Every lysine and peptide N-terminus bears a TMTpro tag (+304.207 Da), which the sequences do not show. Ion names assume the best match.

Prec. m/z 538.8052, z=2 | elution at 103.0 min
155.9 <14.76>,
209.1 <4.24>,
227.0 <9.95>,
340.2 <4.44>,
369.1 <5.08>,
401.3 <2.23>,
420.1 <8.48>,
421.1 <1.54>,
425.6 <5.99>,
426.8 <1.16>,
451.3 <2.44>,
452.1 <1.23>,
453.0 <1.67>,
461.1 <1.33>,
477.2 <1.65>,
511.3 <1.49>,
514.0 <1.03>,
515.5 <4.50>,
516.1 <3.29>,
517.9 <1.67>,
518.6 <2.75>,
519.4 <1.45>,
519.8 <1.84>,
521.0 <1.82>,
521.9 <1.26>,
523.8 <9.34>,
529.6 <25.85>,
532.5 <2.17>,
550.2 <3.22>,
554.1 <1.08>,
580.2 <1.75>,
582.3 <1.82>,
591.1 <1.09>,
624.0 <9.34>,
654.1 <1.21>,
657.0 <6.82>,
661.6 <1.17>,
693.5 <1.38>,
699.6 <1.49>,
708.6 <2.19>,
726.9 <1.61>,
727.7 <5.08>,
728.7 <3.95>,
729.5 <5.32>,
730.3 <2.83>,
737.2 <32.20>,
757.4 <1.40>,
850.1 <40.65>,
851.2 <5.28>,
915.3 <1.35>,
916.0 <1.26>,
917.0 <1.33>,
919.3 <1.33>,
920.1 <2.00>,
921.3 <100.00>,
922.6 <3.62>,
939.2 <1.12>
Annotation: y1 +H 155.9 | y2 +A 227.0 | y3 +L 340.2 | y6 +GFL 657.0 | b1 +D 420.1 | b3 +GF 624.0 | b4 +L 737.2 | b5 +L 850.1 | b6 +A 921.3 | parent-H2O^2 529.6 | b1 13C 421.1 | b5 13C 851.2
Best hit: DGFLLAH - confident, 99%
Elemental formula: C44[13C]7H78N10[15N]2O13; Monoisotopic mass: 1075.5987 Da; Matched intensity: 71%; Backbone bonds with an ion: 5 of 6; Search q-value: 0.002; Cleavage: one end was not made by the enzyme; Residues whose order the peaks leave open: G2-F3

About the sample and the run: Sample source (organism): Bacillus phage SPO1. Sample details: material: phage-infected cell lysate; extract: soluble protein after heat treatment (PISA); multiplexed conditions: buffer control, 3′3′-cGAMP 200 µM, 3′3′-cGG 200 µM; heat gradient 48–58 °C. Proteins were subjected to digestion with trypsin. The instrument in this experiment was Orbitrap Eclipse; ions were fragmented by CID. Fragment tolerance: 0.5 m/z.